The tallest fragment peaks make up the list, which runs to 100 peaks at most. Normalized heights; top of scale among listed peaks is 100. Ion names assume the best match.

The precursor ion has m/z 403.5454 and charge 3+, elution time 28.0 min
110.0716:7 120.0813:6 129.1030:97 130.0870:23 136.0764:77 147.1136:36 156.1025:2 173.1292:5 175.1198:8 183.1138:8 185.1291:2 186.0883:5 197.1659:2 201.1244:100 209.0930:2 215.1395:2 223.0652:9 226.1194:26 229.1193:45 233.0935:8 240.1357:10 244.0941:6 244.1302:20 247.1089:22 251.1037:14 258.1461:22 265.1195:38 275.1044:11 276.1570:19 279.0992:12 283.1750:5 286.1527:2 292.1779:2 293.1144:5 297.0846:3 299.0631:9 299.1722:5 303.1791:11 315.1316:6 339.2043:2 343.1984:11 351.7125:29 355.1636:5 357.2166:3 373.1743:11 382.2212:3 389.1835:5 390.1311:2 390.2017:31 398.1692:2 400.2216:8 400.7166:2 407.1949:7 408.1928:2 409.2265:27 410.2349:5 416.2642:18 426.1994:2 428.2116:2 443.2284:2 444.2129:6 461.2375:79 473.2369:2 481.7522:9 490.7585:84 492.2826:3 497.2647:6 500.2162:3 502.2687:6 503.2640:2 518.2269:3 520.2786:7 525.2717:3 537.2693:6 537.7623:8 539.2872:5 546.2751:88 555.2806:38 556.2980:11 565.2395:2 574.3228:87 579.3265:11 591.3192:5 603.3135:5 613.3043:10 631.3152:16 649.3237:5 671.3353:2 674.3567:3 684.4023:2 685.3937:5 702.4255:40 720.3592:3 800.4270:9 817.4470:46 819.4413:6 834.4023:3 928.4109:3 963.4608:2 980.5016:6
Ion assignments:
- 147.11: y1 +K
- 276.16: y2 +E
- 390.20: y3 +N
- 461.24: y4 +A
- 574.32: y5 +L
- 351.71: y6++ +K
- 817.45: y7 +D
- 409.23: y7++
- 980.50: y8 +Y
- 490.76: y8++
- 555.28: y9++ +E
- 229.12: b2 +VE
- 129.10: y1-H2O
- 130.09: y1-NH3
- 258.15: y2-H2O
- 373.17: y3-NH3
- 443.23: y4-H2O
- 444.21: y4-NH3
- 684.40: y6-H2O
- 685.39: y6-NH3
- 343.20: y6-NH3++
- 800.43: y7-NH3
- 400.22: y7-H2O++
- 400.72: y7-NH3++
- 481.75: y8-H2O++
- 546.28: y9-H2O++
- 201.12: a2
- 185.13: internal LA
- 186.09: internal AN
- 244.09: internal NE
- 244.13: internal DK
- 251.10: internal YD-CO
- 265.12: internal EY-CO
- 275.10: internal EY-H2O
- 279.10: internal YD
- 293.11: internal EY
- 299.17: internal LAN
- 315.13: internal ANE
- 357.22: internal DKL
- 407.19: internal YDK
- 520.28: internal YDKL
- 136.08: imm Y
Best hit: VEYDKLANEK, confident
Mods: none | Chemical formula: C53H85N13O19 | From protein: Transducin-like enhancer protein 3 (TLE3, Q04726) | Organism: Homo sapiens

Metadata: The sample originates from Homo sapiens. Proteins were digested with trypsin. Peptide fragmentation: HCD.